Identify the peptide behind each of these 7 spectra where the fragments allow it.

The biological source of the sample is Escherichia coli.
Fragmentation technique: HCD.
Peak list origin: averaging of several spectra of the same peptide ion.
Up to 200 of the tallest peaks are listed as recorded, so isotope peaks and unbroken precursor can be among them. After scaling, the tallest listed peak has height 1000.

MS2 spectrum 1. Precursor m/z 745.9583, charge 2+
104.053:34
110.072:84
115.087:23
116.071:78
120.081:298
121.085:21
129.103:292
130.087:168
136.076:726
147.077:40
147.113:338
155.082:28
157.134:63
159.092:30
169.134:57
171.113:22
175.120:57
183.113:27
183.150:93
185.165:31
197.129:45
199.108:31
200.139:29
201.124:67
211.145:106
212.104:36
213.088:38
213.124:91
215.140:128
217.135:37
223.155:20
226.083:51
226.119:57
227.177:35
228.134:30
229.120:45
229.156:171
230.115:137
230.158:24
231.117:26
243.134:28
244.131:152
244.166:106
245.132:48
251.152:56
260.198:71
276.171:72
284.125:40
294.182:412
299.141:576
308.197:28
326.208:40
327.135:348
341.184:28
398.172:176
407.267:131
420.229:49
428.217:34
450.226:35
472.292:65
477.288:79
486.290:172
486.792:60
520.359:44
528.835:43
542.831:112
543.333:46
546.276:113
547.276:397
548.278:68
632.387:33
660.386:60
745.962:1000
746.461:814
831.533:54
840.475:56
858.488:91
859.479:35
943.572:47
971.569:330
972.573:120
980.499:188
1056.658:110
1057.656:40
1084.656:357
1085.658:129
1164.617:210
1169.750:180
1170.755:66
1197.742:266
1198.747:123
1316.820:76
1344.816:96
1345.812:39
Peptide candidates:
* YGIRGIPTLLLFK - 99%
Backbone bonds with an ion: 6 of 12
Marked peaks:
y1	147.113
y2	294.182
y3	407.267
y7	831.533
b6	660.386
b8	858.488
b9	971.569
b9++	486.290
b10	1084.656
b10++	542.831
b11	1197.742
b12	1344.816
y1-H2O	129.103
y1-NH3	130.087
y2-H2O	276.171
b8-H2O	840.475
b9-H2O++	477.288
a6	632.387
a9	943.572
a10	1056.658
a11	1169.750
a12	1316.820
prec++	745.962
internal GI	171.113
internal IP-CO	183.150
internal TL-H2O	197.129
internal PT	199.108
internal IP	211.145
internal TL	215.140
internal LL	227.177
imm. F	120.081
imm. Y	136.076
imm. F isotope	121.085
b9++ isotope	486.792
b10++ isotope	543.333
prec++ isotope	746.461
b8 isotope	859.479
b9 isotope	972.573
a10 isotope	1057.656
b10 isotope	1085.658
a11 isotope	1170.755
b11 isotope	1198.747
b12 isotope	1345.812

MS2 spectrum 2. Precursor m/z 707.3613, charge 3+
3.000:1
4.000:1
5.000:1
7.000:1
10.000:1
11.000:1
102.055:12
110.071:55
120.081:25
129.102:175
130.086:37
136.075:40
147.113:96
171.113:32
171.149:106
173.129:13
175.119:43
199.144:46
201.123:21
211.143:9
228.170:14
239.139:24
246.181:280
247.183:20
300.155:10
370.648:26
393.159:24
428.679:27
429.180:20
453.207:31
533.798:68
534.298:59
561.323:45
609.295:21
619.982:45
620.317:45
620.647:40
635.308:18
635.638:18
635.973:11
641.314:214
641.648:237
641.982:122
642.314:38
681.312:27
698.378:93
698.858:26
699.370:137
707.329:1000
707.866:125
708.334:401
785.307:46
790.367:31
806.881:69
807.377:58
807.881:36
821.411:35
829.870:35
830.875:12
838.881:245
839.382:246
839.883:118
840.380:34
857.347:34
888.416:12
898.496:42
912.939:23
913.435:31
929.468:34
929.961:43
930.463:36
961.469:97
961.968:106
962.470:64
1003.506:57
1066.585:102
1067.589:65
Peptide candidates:
* VVPPEAM[Oxidation]ENAPASLHSLDVK - 90%
Backbone bonds with an ion: 8 of 19
Marked peaks:
y1	147.113
y2	246.181
y5	561.323
y6	698.378
y8	898.496
y10	1066.585
y10++	533.798
y17++	912.939
y18++	961.469
y18+++	641.314
b2	199.144
y1-H2O	129.102
y1-NH3	130.086
y2-H2O	228.170
y18-CH4SO++	929.468
a2	171.149
internal SL-CO	173.129
internal SL	201.123
internal HSLD	453.207
imm. E	102.055
imm. H	110.071
y2 isotope	247.183
y10++ isotope	534.298
y18+++ isotope	641.648
y18+++ 2nd isotope	641.982
y18+++ 3rd isotope	642.314
y17++ isotope	913.435
y18-CH4SO++ isotope	929.961
y18-CH4SO++ 2nd isotope	930.463
y18++ isotope	961.968
y18++ 2nd isotope	962.470
y10 isotope	1067.589

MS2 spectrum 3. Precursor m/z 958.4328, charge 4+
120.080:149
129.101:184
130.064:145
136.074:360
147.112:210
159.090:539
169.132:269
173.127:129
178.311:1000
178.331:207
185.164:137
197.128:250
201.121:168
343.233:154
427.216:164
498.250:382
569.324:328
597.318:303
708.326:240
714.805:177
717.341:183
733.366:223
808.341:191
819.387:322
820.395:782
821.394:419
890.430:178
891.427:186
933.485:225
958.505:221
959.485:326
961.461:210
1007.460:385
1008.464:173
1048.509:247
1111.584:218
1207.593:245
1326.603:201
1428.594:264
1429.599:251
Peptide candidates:
* VVESNHPDYQSGDWVLGYSGWQDYDISSGDDLVK - 60%
* another sequence or form - 40%
Marked peaks:
y1	147.112
y7	733.366
y8	820.395
y9	933.485
y10	1048.509
y12	1326.603
b13	1428.594
b13++	714.805
y1-H2O	129.101
imm. Y	136.074
imm. W	159.090
y8 isotope	821.394
b13 isotope	1429.599

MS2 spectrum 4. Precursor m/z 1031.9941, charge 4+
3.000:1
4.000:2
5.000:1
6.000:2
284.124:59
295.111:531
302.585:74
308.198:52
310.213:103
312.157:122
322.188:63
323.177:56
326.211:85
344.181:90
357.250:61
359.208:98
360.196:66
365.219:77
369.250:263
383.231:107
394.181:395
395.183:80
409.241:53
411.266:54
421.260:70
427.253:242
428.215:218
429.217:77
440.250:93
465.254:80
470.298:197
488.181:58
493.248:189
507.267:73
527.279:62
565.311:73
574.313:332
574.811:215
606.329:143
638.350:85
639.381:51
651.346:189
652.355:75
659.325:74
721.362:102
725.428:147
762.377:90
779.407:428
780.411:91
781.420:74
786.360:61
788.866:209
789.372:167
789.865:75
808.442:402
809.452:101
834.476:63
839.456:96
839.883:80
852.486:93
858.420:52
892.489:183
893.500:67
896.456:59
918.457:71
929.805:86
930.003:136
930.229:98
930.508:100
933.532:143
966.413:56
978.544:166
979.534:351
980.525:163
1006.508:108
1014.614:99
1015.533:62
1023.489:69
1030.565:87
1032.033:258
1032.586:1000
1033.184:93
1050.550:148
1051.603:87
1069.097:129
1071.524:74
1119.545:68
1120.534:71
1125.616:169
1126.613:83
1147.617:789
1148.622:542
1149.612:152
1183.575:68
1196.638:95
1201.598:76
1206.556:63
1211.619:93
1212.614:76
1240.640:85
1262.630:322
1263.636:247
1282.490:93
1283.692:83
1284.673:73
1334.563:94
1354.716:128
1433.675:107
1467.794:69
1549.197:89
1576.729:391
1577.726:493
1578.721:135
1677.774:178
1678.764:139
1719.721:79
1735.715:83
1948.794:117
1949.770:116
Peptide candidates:
* YMVVIDPLVTETSTFWQNHGESNDVDPASIQTEVFR - 90%
Backbone bonds with an ion: 14 of 35
Marked peaks:
y2	322.188
y3	421.260
y5	651.346
y6	779.407
y7	892.489
y8	979.534
y9	1050.550
y10	1147.617
y10++	574.313
y11	1262.630
b2	295.111
b3	394.181
b4	493.248
b5	606.329
b6	721.362
y6-NH3	762.377
y10-H2O++	565.311
y21-NH3++	1206.556
a4	465.254
internal DPA	284.124
internal PLV	310.213
internal VDP	312.157
internal PLVT	411.266
internal VVID	427.253
b3 isotope	395.183
y10++ isotope	574.811
y5 isotope	652.355
y6 isotope	780.411
y6 2nd isotope	781.420
y7 isotope	893.500
y8 isotope	980.525
y10 isotope	1148.622
y10 2nd isotope	1149.612
y11 isotope	1263.636

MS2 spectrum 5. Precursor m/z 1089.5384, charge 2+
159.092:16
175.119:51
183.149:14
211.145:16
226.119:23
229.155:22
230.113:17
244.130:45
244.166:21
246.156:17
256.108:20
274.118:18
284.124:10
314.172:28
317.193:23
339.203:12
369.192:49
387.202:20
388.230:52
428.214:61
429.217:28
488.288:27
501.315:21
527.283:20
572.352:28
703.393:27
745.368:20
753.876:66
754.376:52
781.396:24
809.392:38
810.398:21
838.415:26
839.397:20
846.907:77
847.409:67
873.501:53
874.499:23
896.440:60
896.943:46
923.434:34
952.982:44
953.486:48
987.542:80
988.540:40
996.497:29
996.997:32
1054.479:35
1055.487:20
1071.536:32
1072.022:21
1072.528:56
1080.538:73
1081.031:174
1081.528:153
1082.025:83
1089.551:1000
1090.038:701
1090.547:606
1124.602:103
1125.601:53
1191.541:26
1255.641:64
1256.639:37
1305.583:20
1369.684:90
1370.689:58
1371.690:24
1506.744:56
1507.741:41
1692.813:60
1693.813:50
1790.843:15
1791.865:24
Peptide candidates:
* WSLVGEHNMHNGLMAIAAAR - 99%
Backbone bonds with an ion: 17 of 19
Marked peaks:
y1	175.119
y2	246.156
y3	317.193
y4	388.230
y5	501.315
y6	572.352
y7	703.393
y9	873.501
y10	987.542
y11	1124.602
y12	1255.641
y13	1369.684
y14	1506.744
y14++	753.876
y16	1692.813
y16++	846.907
y17	1791.865
y17++	896.440
y18++	952.982
y19++	996.497
b2	274.118
b3	387.202
b7	809.392
b8	923.434
b9	1054.479
b10	1191.541
b11	1305.583
b16	1790.843
y14-NH3++	745.368
b2-H2O	256.108
b3-H2O	369.192
a7	781.396
prec-H2O++	1080.538
prec-NH3++	1081.031
prec++	1089.551
imm. W	159.092
y14++ isotope	754.376
b7 isotope	810.398
y16++ isotope	847.409
y9 isotope	874.499
y17++ isotope	896.943
y18++ isotope	953.486
y10 isotope	988.540
y19++ isotope	996.997
b9 isotope	1055.487
prec-NH3++ isotope	1081.528
prec-NH3++ 2nd isotope	1082.025
prec++ isotope	1090.038
prec++ 2nd isotope	1090.547
y11 isotope	1125.601
y12 isotope	1256.639
y13 isotope	1370.689
y13 2nd isotope	1371.690
y14 isotope	1507.741
y16 isotope	1693.813

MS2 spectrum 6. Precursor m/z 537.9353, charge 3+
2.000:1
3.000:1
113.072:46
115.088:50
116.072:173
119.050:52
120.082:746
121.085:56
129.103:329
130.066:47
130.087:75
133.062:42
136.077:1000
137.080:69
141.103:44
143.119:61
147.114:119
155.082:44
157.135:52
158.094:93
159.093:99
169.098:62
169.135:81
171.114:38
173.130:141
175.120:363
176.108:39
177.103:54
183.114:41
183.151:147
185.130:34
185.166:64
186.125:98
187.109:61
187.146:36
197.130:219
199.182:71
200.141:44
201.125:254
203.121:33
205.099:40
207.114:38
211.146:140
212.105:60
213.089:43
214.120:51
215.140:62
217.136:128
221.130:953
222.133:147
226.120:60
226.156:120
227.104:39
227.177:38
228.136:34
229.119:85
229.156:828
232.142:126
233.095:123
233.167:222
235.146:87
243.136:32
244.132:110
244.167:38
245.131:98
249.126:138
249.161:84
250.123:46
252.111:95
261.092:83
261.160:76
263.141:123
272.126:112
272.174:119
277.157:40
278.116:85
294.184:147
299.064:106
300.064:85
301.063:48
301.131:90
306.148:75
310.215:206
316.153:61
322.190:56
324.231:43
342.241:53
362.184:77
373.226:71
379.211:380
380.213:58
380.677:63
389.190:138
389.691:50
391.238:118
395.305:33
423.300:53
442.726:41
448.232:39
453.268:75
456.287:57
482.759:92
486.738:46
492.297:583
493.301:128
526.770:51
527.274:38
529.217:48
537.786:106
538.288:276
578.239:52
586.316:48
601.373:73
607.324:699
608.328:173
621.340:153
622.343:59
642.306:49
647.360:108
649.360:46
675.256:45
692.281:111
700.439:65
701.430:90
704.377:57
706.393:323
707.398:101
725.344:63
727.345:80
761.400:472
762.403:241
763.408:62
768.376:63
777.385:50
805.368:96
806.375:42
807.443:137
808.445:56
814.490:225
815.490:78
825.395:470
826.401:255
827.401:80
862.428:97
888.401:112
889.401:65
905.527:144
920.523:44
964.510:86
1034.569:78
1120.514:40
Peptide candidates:
* YNYHNLTVDLFGR - 99%
Backbone bonds with an ion: 11 of 12
Marked peaks:
y1	175.120
y2	232.142
y3	379.211
y4	492.297
y5	607.324
y6	706.393
y7	807.443
y8	920.523
y9	1034.569
y10++	586.316
b2	278.116
b4	578.239
b5	692.281
b6	805.368
b9	1120.514
y1-NH3	158.094
y3-NH3	362.184
b2-NH3	261.092
b5-NH3	675.256
b7-H2O	888.401
a2	250.123
internal TVD	316.153
internal NYHN	529.217
imm. F	120.082
imm. Y	136.077
imm. F isotope	121.085
imm. Y isotope	137.080
y3 isotope	380.213
y4 isotope	493.301
y5 isotope	608.328
y6 isotope	707.398
b6 isotope	806.375
y7 isotope	808.445
b7-H2O isotope	889.401

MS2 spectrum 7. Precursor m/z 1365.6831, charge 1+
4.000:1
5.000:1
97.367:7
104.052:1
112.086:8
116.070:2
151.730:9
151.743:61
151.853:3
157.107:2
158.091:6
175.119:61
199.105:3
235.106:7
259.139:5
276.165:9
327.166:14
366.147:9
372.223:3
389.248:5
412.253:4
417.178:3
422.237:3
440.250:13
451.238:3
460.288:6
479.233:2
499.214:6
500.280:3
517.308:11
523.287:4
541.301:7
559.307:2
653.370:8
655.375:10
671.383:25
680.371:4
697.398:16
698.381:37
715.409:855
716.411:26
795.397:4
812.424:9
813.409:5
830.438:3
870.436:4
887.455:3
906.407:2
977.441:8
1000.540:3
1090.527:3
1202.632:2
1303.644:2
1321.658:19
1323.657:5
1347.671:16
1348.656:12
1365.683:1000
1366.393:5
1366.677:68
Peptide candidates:
* YAMIGDPTGALTR - 90%
Backbone bonds with an ion: 10 of 12
Marked peaks:
y1	175.119
y2	276.165
y3	389.248
y4	460.288
y5	517.308
y7	715.409
y8	830.438
y9	887.455
y10	1000.540
b2	235.106
b3	366.147
b4	479.233
b9	906.407
b10	977.441
b11	1090.527
y1-H2O	157.107
y7-H2O	697.398
y7-NH3	698.381
y8-H2O	812.424
y8-NH3	813.409
y9-NH3	870.436
a4	451.238
prec-H2O	1347.671
prec-NH3	1348.656
prec	1365.683
internal PT	199.105
internal PTGA	327.166
internal MIGD	417.178
internal PTGAL	440.250
internal PTGALT	541.301
imm. M	104.052
imm. R-NH3	112.086
y7 isotope	716.411
prec isotope	1366.677